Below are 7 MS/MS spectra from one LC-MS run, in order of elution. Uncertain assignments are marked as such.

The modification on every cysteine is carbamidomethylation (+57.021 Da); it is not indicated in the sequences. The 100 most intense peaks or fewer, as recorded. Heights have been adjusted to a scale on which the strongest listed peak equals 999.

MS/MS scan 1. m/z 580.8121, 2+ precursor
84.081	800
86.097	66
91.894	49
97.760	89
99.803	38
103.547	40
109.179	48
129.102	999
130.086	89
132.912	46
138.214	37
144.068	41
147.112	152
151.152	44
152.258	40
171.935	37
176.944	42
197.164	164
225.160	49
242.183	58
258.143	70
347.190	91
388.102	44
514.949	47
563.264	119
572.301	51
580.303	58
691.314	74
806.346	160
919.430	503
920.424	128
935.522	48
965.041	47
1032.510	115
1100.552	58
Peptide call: no reliable match

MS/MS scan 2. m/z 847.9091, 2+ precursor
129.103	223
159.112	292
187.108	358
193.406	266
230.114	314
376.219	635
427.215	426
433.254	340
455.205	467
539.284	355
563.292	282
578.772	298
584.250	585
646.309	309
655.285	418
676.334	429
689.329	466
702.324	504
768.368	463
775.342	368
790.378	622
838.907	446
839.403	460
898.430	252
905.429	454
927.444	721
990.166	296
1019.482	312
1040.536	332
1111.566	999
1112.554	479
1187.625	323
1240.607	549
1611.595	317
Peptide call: M(ox)GPGQPASTCVHLAPR - 0.60
Fragment assignments: y9+ 1040.536, y10+ 1111.566, b6+ 584.250, b7+ 655.285, precursor-H2O++ 838.907, precursor-H2O++ isotope 839.403

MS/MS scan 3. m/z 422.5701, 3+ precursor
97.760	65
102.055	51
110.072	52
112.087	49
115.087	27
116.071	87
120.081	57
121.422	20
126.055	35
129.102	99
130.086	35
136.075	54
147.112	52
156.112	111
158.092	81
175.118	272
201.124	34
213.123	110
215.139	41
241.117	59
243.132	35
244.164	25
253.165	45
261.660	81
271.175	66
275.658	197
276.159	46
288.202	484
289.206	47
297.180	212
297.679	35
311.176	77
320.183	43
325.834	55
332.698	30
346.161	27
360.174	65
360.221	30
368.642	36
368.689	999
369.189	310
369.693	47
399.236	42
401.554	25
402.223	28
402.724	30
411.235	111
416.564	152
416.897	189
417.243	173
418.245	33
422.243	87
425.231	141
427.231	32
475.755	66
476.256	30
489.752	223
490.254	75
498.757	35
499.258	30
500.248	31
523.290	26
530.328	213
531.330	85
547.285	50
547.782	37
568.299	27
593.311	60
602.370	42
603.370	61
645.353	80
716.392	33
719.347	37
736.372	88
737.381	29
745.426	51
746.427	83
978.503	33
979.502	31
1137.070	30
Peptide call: no confident match

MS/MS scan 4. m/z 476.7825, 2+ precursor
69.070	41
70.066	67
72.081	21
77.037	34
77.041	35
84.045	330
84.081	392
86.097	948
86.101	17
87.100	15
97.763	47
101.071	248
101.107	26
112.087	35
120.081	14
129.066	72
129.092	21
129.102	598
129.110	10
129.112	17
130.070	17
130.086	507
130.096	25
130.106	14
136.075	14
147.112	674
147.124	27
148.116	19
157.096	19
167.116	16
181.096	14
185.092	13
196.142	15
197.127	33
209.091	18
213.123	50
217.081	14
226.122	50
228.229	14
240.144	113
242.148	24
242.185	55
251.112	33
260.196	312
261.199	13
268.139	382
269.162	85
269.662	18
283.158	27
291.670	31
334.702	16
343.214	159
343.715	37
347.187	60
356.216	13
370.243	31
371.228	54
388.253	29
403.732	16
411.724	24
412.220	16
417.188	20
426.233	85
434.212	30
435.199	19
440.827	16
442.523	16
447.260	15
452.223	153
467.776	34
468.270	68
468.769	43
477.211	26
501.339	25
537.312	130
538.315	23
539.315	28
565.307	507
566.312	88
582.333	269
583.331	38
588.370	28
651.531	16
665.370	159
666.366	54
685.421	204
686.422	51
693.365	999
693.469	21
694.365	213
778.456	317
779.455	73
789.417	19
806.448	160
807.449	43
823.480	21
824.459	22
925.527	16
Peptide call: no reliable match

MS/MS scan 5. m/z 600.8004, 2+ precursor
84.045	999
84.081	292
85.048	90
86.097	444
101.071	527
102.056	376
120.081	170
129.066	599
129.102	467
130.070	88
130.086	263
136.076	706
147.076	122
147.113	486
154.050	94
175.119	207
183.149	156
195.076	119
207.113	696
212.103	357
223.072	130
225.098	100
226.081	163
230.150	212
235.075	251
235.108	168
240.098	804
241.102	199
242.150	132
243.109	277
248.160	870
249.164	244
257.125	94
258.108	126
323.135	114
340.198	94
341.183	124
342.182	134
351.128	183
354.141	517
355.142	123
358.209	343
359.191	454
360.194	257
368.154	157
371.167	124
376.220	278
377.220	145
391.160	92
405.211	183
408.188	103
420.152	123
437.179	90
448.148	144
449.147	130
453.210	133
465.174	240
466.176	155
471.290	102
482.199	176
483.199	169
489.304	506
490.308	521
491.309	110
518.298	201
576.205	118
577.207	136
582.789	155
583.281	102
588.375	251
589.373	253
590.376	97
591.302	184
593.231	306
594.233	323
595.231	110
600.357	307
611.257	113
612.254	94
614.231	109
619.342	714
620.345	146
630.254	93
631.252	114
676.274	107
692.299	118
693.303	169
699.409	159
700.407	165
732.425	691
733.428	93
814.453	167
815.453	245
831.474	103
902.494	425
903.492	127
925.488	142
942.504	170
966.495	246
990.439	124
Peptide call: no confident match

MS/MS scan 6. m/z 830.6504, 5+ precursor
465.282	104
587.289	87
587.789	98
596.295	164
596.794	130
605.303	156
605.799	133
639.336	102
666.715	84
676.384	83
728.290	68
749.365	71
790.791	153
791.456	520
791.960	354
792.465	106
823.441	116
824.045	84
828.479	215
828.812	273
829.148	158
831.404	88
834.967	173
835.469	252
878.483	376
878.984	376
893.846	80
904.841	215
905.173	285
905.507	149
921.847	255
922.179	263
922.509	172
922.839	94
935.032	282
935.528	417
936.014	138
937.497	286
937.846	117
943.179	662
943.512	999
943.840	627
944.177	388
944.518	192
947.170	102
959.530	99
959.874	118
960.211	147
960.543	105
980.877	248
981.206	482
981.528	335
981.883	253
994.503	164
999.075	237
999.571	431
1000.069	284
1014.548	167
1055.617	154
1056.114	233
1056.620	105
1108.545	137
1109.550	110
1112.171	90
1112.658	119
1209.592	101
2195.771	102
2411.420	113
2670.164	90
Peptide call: IITHPNFNGNTLDNDIM(ox)LIKLSSPATLNSRVATVSLPR - 0.90
Explained intensity: 76% | Source protein: Trypsin (P00761) | Species: Sus scrofa
Fragment assignments: y15++ 791.456, y16++ 834.967, y17++ 878.483, y18++ 935.032, y19++ 999.075, y20++ 1055.617, y21++ 1112.171, y22+++ 790.791, y23+++ 828.479, y25+++ 904.841, y26+++ 943.179, y27+++ 980.877, y28+++ 1014.548, b4+ 465.282, b6+ 676.384, b7+ 823.441, b8+ 937.497, b9+ 994.503, b10+ 1108.545, b11+ 1209.592, b11++ 605.303, b11-H2O++ 596.295, b11-H2O++ isotope 596.794, b11++ isotope 605.799, y15++ isotope 791.960, y15++ 2nd isotope 792.465, y23+++ isotope 828.812, y23+++ 2nd isotope 829.148, y16++ isotope 835.469, y17++ isotope 878.984, y25+++ isotope 905.173, y25+++ 2nd isotope 905.507, y18++ isotope 935.528, y26+++ isotope 943.512, y26+++ 2nd isotope 943.840, y26+++ 3rd isotope 944.177, y27+++ isotope 981.206, y19++ isotope 999.571, y19++ 2nd isotope 1000.069, y20++ isotope 1056.114, y20++ 2nd isotope 1056.620, b10+ isotope 1109.550

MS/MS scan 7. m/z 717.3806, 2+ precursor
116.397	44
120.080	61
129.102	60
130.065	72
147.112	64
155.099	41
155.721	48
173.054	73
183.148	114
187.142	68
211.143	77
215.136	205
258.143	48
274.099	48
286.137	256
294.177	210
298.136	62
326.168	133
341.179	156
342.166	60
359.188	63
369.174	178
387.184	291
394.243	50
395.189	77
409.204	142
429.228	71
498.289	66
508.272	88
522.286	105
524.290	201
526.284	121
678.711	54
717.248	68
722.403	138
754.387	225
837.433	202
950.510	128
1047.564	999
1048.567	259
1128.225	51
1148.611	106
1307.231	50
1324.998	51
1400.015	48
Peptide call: GDLTPLDSLIDFK - 0.99
Explained intensity: 76% | Source protein: Gasdermin-A (GSDMA, Q96QA5) | Species: Homo sapiens
Fragment assignments: y1+ 147.112, y2+ 294.177, y3+ 409.204, y4+ 522.286, y6+ 722.403, y7+ 837.433, y8+ 950.510, y9+ 1047.564, y9++ 524.290, y10+ 1148.611, b2+ 173.054, b3+ 286.137, b4+ 387.184, y1-H2O+ 129.102, b4-H2O+ 369.174, a3+ 258.143, a4+ 359.188, PL-CO internal 183.148, LT-CO internal 187.142, PL internal 211.143, LT internal 215.136, PLD internal 326.168, LDSL internal 429.228, PLDSL internal 526.284, imm. F 120.080, y9+ isotope 1048.567

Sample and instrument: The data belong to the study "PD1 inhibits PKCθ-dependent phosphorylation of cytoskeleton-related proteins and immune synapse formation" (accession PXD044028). This sample is of Homo sapiens origin. The study asks which intracellular pathways PD1 engagement targets in primary human T cells, using phosphoproteomics and PKCθ co-immunoprecipitation. These runs are PKCθ immunoprecipitates from CD4 T cells triggered with TCR-stimulatory beads carrying PDL1 (PD1 triggering) or a control protein (TACI). CD4 T cells lysed in Triton buffer; anti-PKCθ immunoprecipitation on protein G beads; 1D SDS-PAGE, 6 gel regions in-gel trypsin digested; nanoLC C18 40 cm, Q Exactive Plus DDA top10 HCD; fractions merged in search. The sample: material: primary CD4 T cells; extract: anti-PKCθ immunoprecipitation. The digest was prepared with trypsin.